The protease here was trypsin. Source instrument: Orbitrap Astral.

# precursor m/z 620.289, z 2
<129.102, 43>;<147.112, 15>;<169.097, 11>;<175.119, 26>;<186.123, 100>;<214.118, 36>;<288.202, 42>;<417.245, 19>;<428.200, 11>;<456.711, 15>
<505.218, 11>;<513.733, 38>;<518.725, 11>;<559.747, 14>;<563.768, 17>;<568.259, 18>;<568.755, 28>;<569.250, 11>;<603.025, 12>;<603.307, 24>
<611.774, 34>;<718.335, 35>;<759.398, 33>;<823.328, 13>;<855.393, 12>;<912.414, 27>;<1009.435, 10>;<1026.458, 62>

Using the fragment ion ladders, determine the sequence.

Precursor neutral mass is 1238.563 Da (m/z 620.289, charge state 2+).

Here is the y series, read from the C-terminus and starting from water plus a proton (19.018):
y1 175.119: +156.101 = R
y2 288.202: +113.083 = L/I
y3 417.245: +129.043 = E
y? 603.307: +186.062 = maybe W, or A + D, or E + G; order not shown
y? 718.335: +115.028 = D
y? 855.393: +137.058 = H
y? 912.414: +57.021 = G
y? 1026.458: +114.044 = N
From the final y ion to the whole peptide (MH+): 213.11 = maybe G + R, or N + V; order not shown

b series, N-terminal end first, starting from the mass of a proton (1.007):
b2 214.118: +213.111 = maybe G + R, or N + V; order not shown
b? 823.328: +609.210 = a gap, left open
Final b -> MH+ less water: 398.23 = a gap, left open

These singly charged ions give only part of the sequence: [gap 213.111]NGHD[gap 186.062]ELR. L stands for leucine or isoleucine, which have the same mass.

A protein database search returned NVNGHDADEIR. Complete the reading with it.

Gap 213.111 -> NV (213.111)
Gap 186.062 -> AD (186.064)
The whole peptide comes to 1238.564 Da, against 1238.563 measured.

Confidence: 99%
Fragment assignments: y_1 (175.119), a_2 (186.123), b_2 (214.118), y_2 (288.202), y_3 (417.245), y_7(2+) (428.200), y_8(2+) (456.711), b_5-17 (505.218), y_9(2+) (513.733), y_5 (603.307), precursor-17(2+) (611.774), y_6 (718.335), b_8 (823.328), y_7 (855.393), y_8 (912.414), y_9-17 (1009.435), y_9 (1026.458)